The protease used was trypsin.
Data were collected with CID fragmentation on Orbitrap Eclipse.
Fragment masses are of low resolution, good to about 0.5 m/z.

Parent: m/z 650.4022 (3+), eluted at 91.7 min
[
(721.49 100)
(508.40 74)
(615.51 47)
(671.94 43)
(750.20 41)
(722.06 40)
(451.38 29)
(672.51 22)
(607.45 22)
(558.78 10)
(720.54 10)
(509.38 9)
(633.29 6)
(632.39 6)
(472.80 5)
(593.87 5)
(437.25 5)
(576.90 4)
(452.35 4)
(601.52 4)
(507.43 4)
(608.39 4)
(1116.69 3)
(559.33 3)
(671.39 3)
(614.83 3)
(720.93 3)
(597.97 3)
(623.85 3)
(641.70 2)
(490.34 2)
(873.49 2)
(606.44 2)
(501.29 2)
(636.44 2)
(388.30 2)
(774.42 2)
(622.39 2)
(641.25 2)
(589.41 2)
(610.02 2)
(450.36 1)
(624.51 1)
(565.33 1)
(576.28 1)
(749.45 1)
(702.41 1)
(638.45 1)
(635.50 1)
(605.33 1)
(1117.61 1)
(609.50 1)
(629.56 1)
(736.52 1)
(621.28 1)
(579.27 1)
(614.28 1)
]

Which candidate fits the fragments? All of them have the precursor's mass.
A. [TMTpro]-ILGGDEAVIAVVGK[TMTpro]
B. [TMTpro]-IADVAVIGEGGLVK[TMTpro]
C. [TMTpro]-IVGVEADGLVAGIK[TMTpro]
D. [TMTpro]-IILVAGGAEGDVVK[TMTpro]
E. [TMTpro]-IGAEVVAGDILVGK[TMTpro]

Answer E: [TMTpro]-IGAEVVAGDILVGK[TMTpro].

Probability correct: 99%
Interpreted peaks: y1 (451.38), y1+i (452.35), b7(2+) (472.80), y2-H2O (490.34), b8(2+) (501.29), y2 (508.40), y2+i (509.38), b9(2+) (558.78), b10-H2O(2+) (606.44), y3 (607.45), y3+i (608.39), b10(2+) (615.51), b11(2+) (671.94), y4 (720.54), b12(2+) (721.49), b13(2+) (750.20), b6 (873.49), b9 (1116.69), b9+i (1117.61)